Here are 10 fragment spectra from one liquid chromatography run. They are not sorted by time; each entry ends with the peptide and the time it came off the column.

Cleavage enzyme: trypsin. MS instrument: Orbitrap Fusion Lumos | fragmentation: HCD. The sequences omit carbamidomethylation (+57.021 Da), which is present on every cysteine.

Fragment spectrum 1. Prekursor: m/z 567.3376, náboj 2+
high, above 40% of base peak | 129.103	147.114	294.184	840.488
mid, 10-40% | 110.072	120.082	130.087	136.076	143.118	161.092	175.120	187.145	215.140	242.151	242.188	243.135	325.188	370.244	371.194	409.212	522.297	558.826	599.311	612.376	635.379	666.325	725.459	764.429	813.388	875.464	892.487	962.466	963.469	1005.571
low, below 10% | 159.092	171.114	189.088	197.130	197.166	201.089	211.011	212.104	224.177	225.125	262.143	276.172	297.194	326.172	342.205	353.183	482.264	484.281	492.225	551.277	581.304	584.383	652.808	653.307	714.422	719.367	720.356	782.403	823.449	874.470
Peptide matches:
1. KLQEIIDFK - 0.99
Marked peaks: 120.082 = imm(F) | 129.103 = y1-H2O | 130.087 = y1-NH3 | 147.114 = y1 | 215.140 = int(EI-CO) | 224.177 = b2-H2O | 225.125 = int(EI-H2O) | 242.151 = int(LQ) | 242.188 = b2 | 243.135 = int(EI) | 276.172 = y2-H2O | 294.184 = y2 | 342.205 = int(IID) | 353.183 = int(LQE-H2O) | 370.244 = b3 | 371.194 = int(LQE) | 409.212 = y3 | 482.264 = b4-NH3 | 484.281 = int(LQEI) | 522.297 = y4 | 558.826 = parent-NH3 2+ | 584.383 = a5 | 612.376 = b5 | 635.379 = y5 | 725.459 = b6 | 764.429 = y6 | 840.488 = b7 | 874.470 = y7-H2O | 875.464 = y7-NH3 | 892.487 = y7 | 1005.571 = y8
tR = 52.7 min

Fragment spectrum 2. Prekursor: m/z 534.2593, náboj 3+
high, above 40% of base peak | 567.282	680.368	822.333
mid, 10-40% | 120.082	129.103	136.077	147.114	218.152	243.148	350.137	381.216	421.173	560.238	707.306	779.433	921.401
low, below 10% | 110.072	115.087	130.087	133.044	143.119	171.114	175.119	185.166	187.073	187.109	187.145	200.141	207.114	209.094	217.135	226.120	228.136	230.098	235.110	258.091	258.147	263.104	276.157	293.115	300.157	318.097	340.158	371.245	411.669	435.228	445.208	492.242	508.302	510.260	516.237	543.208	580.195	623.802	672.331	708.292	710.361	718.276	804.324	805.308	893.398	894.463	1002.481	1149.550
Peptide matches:
1. NKSDDFDVIGEYAK - 0.99
Marked peaks: 120.082 = imm(F) | 129.103 = y1-H2O | 130.087 = y1-NH3 | 136.077 = imm(Y) | 143.119 = int(IG-CO) | 147.114 = y1 | 171.114 = int(IG) | 187.073 = int(GE) | 200.141 = y2-H2O | 207.114 = int(YA-CO) | 218.152 = y2 | 226.120 = b2-NH3 | 235.110 = int(YA) | 243.148 = b2 | 263.104 = int(DF) | 293.115 = int(EY) | 300.157 = int(IGE) | 318.097 = int(SDD) | 350.137 = int(GEY) | 381.216 = y3 | 411.669 = b7 2+ | 421.173 = int(GEYA) | 445.208 = b4 | 510.260 = y4 | 543.208 = b5-NH3 | 560.238 = b5 | 567.282 = y5 | 680.368 = y6 | 707.306 = b6 | 779.433 = y7 | 804.324 = b7-H2O | 805.308 = b7-NH3 | 822.333 = b7 | 894.463 = y8 | 921.401 = b8
tR = 54.8 min

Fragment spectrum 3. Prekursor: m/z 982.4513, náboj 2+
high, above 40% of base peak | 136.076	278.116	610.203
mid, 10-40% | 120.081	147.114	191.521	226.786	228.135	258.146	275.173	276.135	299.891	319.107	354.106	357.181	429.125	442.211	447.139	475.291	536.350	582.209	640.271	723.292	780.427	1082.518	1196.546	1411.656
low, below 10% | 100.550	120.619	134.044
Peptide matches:
1. YNFQSQNYDNNTSIQK - 0.99
Marked peaks: 120.081 = imm(F) | 136.076 = imm(Y) | 147.114 = y1 | 258.146 = y2-NH3 | 275.173 = y2 | 276.135 = int(FQ) | 278.116 = b2 | 475.291 = y4 | 640.271 = b5 | 1082.518 = y9 | 1411.656 = y12
tR = 46.8 min

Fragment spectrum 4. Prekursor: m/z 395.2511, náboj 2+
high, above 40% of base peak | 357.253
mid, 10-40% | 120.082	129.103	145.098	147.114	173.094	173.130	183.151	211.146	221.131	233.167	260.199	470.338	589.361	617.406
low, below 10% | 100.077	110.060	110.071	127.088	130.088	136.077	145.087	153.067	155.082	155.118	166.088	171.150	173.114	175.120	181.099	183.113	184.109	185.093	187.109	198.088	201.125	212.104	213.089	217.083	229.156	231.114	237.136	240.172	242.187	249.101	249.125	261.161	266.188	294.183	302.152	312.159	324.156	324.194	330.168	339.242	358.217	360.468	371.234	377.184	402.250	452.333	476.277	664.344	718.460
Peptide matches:
1. ATFIPLK - 0.99
Marked peaks: 120.082 = imm(F) | 129.103 = y1-H2O | 130.088 = y1-NH3 | 145.098 = a2 | 147.114 = y1 | 155.082 = b2-H2O | 173.094 = b2 | 183.151 = int(IP-CO) | 211.146 = int(IP) | 221.131 = int(TF-CO) | 231.114 = int(TF-H2O) | 233.167 = int(FI-CO) | 242.187 = y2-H2O | 249.125 = int(TF) | 260.199 = y2 | 261.161 = int(FI) | 302.152 = b3-H2O | 339.242 = y3-H2O | 357.253 = y3 | 358.217 = int(FIP) | 470.338 = y4 | 617.406 = y5 | 718.460 = y6
tR = 53.5 min

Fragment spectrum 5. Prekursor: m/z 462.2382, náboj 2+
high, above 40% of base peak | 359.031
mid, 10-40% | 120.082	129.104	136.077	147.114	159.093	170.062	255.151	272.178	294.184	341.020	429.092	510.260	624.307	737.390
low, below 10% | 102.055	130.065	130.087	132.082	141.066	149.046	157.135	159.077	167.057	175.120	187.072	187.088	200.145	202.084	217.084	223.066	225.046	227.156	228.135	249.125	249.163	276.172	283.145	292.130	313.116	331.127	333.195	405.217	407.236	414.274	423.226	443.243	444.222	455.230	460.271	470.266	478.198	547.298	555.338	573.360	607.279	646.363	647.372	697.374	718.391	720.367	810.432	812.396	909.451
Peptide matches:
1. WINSEFK - 0.99
Marked peaks: 102.055 = imm(E) | 120.082 = imm(F) | 129.104 = y1-H2O | 130.087 = y1-NH3 | 147.114 = y1 | 159.093 = imm(W) | 272.178 = a2 | 276.172 = y2-H2O | 294.184 = y2 | 313.116 = int(NSE-H2O) | 331.127 = int(NSE) | 405.217 = y3-H2O | 423.226 = y3 | 478.198 = int(NSEF) | 510.260 = y4 | 607.279 = y5-NH3 | 624.307 = y5 | 720.367 = y6-NH3 | 737.390 = y6
tR = 48.1 min

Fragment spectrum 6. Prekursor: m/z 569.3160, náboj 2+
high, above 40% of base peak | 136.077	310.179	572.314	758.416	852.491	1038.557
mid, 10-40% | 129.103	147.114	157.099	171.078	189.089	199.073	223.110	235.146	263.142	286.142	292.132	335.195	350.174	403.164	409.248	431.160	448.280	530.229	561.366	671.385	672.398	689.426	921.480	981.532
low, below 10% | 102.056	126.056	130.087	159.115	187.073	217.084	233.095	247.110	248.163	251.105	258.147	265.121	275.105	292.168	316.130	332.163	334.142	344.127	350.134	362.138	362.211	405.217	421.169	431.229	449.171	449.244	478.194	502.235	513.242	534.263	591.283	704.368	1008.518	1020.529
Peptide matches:
1. VGEYQLISTK - 0.99
Marked peaks: 102.056 = imm(E) | 129.103 = a2 | 130.087 = y1-NH3 | 136.077 = imm(Y) | 147.114 = y1 | 157.099 = b2 | 171.078 = int(ST-H2O) | 187.073 = int(GE) | 189.089 = int(ST) | 248.163 = y2 | 258.147 = a3 | 286.142 = b3 | 292.132 = int(YQ) | 335.195 = y3 | 405.217 = int(YQL) | 448.280 = y4 | 534.263 = int(EYQL) | 561.366 = y5 | 672.398 = y6-NH3 | 689.426 = y6 | 852.491 = y7 | 981.532 = y8 | 1038.557 = y9
Likely also present: ESYSVYVYK/2 at m/z 569.28, with 217.084 = b2 | 310.179 = y2 | 409.248 = y3 | 572.314 = y4 | 671.385 = y5 | 758.416 = y6 | 921.480 = y7 | 1008.518 = y8
tR = 49.7 min

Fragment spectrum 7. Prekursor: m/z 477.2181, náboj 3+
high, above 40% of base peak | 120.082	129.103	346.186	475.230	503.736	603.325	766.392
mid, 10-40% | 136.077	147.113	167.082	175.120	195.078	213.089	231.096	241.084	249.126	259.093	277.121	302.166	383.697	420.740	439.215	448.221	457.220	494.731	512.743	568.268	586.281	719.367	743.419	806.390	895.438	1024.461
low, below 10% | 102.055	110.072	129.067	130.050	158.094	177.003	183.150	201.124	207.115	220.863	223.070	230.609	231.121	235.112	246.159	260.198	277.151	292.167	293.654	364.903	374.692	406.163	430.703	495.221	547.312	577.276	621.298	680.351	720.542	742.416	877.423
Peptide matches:
1. EEFEEYKEGNR - 0.99
Marked peaks: 102.055 = a1 | 120.082 = imm(F) | 136.077 = imm(Y) | 158.094 = y1-NH3 | 175.120 = y1 | 231.096 = a2 | 241.084 = b2-H2O | 249.126 = int(EF-CO) | 259.093 = b2 | 277.121 = int(EF) | 292.167 = int(YK) | 293.654 = y5-NH3 2+ | 302.166 = y5 2+ | 346.186 = y3 | 374.692 = y6-H2O 2+ | 383.697 = y6 2+ | 406.163 = b3 | 439.215 = y7-H2O 2+ | 448.221 = y7 2+ | 457.220 = y4-H2O | 475.230 = y4 | 503.736 = y8-H2O 2+ | 512.743 = y8 2+ | 577.276 = y9-H2O 2+ | 586.281 = y9 2+ | 603.325 = y5 | 766.392 = y6 | 877.423 = y7-H2O | 895.438 = y7 | 1024.461 = y8
tR = 28.9 min

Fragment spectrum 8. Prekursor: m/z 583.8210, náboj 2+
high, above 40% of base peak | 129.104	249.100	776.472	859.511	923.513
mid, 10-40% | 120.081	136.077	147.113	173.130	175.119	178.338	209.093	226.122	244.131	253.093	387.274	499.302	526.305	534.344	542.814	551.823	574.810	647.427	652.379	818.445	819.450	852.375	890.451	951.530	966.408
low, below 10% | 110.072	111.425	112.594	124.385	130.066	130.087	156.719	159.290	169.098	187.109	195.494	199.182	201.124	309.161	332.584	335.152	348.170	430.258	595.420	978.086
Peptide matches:
1. DKM[Oxidation]ELFLVR - 0.99
Marked peaks: 120.081 = imm(F) | 175.119 = y1 | 226.122 = b2-H2O | 244.131 = b2 | 387.274 = y3 | 526.305 = y8 2+ | 534.344 = y4 | 551.823 = parent-CH4SO 2+ | 574.810 = parent-H2O 2+ | 647.427 = y5 | 776.472 = y6 | 859.511 = y7-CH4SO | 923.513 = y7
tR = 53.4 min

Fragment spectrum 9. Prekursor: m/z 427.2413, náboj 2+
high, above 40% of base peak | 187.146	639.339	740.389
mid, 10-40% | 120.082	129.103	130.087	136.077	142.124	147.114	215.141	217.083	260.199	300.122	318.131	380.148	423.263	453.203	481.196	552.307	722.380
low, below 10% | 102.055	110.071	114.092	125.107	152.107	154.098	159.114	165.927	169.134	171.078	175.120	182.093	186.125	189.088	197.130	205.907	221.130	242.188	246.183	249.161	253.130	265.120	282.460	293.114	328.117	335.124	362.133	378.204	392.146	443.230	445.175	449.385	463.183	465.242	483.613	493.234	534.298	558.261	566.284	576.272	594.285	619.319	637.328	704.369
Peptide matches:
1. ITSEYLK - 0.99
Marked peaks: 102.055 = imm(E) | 129.103 = y1-H2O | 130.087 = y1-NH3 | 136.077 = imm(Y) | 147.114 = y1 | 171.078 = int(TS-H2O) | 187.146 = a2 | 189.088 = int(TS) | 197.130 = b2-H2O | 215.141 = b2 | 217.083 = int(SE) | 242.188 = y2-H2O | 260.199 = y2 | 265.120 = int(EY-CO) | 293.114 = int(EY) | 300.122 = int(TSE-H2O) | 318.131 = int(TSE) | 380.148 = int(SEY) | 423.263 = y3 | 481.196 = int(TSEY) | 493.234 = int(SEYL) | 534.298 = y4-H2O | 552.307 = y4 | 566.284 = a5 | 576.272 = b5-H2O | 594.285 = b5 | 639.339 = y5 | 722.380 = y6-H2O | 740.389 = y6
tR = 36.1 min

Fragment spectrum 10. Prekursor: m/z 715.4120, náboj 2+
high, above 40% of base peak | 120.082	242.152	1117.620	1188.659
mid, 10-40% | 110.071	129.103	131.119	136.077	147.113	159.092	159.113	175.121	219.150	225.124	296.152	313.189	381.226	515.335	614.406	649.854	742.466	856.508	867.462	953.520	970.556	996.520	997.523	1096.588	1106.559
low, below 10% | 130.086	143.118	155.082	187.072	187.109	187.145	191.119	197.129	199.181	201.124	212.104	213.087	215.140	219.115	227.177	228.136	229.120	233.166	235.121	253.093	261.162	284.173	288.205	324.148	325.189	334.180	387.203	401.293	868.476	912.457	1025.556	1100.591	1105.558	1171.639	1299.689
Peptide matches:
1. IQAFNNQVNLLR - 0.90
Marked peaks: 120.082 = imm(F) | 175.121 = y1 | 191.119 = int(AF-CO) | 199.181 = int(LL-CO) | 219.115 = int(AF) | 225.124 = b2-NH3 | 227.177 = int(LL) | 228.136 = int(QV) | 242.152 = b2 | 288.205 = y2 | 313.189 = b3 | 401.293 = y3 | 515.335 = y4 | 614.406 = y5 | 742.466 = y6 | 856.508 = y7 | 953.520 = y8-NH3 | 970.556 = y8 | 1100.591 = y9-NH3 | 1117.620 = y9 | 1171.639 = y10-NH3 | 1188.659 = y10 | 1299.689 = y11-NH3
tR = 56.0 min